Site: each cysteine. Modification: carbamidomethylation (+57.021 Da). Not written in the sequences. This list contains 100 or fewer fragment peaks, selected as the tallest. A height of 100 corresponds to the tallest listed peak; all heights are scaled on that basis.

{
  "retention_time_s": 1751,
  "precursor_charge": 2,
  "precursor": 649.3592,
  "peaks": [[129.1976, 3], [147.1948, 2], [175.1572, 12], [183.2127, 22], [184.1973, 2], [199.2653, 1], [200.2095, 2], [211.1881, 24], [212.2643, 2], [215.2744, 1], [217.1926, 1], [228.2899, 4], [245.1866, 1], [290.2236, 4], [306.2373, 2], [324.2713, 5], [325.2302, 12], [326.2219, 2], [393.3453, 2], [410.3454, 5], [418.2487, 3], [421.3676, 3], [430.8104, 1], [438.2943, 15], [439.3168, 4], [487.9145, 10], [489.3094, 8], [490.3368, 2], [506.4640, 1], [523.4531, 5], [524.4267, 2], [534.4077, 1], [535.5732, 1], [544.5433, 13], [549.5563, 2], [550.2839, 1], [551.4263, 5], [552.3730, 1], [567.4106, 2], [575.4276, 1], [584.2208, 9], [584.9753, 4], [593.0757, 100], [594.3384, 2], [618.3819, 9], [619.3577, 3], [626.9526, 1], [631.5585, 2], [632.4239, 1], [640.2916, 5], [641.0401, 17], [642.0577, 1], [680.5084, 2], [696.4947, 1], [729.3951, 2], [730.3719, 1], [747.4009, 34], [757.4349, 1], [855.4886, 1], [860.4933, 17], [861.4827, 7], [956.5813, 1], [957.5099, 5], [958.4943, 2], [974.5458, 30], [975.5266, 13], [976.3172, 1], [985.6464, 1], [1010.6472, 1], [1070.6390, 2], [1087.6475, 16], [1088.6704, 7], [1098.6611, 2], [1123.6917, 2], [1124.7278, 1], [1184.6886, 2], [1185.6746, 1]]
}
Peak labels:
mz,ion
418.25,y3 +KDR
Putative peptide: LPLNIEEAKDR - 0.60

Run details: The sample: run type: standard. Fragmented using HCD. These are synthetic peptides, not a digest.